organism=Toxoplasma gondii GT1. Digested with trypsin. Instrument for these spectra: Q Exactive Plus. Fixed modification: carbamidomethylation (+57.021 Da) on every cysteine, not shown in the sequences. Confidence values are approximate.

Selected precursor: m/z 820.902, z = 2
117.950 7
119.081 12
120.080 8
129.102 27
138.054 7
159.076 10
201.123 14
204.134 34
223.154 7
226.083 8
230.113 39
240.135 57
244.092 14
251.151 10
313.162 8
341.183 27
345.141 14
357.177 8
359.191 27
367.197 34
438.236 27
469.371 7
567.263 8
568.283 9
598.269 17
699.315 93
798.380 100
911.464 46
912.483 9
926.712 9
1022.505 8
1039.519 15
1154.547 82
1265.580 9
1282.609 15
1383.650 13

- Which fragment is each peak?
  798.380 y7 | 699.315 y6 | 1154.547 y10 | 240.135 b3-H2O | 911.464 y8 | 230.113 internal TQ | 367.197 y3 | 204.134 y2 | 341.183 b4-H2O | 438.236 y4 | 129.102 y1-H2O | 359.191 b4 | 598.269 y5 | 1282.609 y11 | 1039.519 y9 | 345.141 internal TQD | 201.123 internal VT | 244.092 internal QD | 1383.650 y12 | 159.076 b2 | 1265.580 y11-NH3 | 1022.505 y9-NH3 | 357.177 internal DQI

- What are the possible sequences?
  ASVTQDQIVTCAYGK [secure]

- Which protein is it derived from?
  SAG-related sequence SRS38B (TGGT1_267140, S7UH64), residues 215 to 229; it is shared, with other genes numbering 2.

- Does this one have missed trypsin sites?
  Missed cleavages: none.